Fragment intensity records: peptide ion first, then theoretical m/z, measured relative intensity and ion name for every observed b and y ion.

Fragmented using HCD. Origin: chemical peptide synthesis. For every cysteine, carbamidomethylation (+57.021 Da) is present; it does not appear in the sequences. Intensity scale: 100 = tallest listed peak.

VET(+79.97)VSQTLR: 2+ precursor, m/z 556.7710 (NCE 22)
604.341,100 (y5)
229.118,69 (b2)
507.237,24 (y8²⁺)
410.132,22 (b3)
703.410,21 (y6)
389.251,12 (y3)
517.309,10 (y4)
175.119,9 (y1)
288.203,9 (y2)
509.201,8 (b4)
1013.466,5 (y8)

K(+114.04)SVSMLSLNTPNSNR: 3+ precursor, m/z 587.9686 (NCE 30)
587.290,100 (y5)
588.308,47 (b10²⁺)
802.380,46 (y7)
847.434,29 (b7)
294.148,25 (y5²⁺)
647.318,24 (b5)
688.337,23 (y6)
760.402,18 (b6)
490.237,10 (y4)
960.518,9 (b8)
429.246,7 (b3)
344.672,6 (y6²⁺)
516.278,6 (b4)
915.464,6 (y8)
1002.496,6 (y9)
175.119,5 (y1)
376.194,5 (y3)
424.221,5 (b7²⁺)
330.177,4 (b2)
1074.561,4 (b9)
794.393,3 (b14²⁺)
289.162,2 (y2)
667.330,2 (y12²⁺)

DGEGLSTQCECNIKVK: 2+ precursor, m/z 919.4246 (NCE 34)
359.120,100 (b4)
374.276,73 (y3)
1050.507,60 (y8)
147.113,50 (y1)
246.181,50 (y2)
1366.645,41 (y11)
302.098,38 (b3)
761.434,37 (y6)
173.056,31 (b2)
683.826,28 (y11²⁺)
1279.613,27 (y10)
890.476,24 (y7)
472.204,22 (b5)
601.403,22 (y5)
1178.566,22 (y9)
487.360,16 (y4)
768.879,14 (y13²⁺)
640.310,12 (y10²⁺)
559.236,8 (b6)

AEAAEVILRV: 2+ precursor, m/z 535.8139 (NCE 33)
201.087,100 (b2)
870.541,90 (y8)
728.466,68 (y6)
272.124,62 (b3)
599.424,62 (y5)
799.504,57 (y7)
500.355,53 (y4)
387.271,20 (y3)
274.187,13 (y2)
343.161,8 (b4)
472.204,5 (b5)
571.272,2 (b6)
999.583,2 (y9)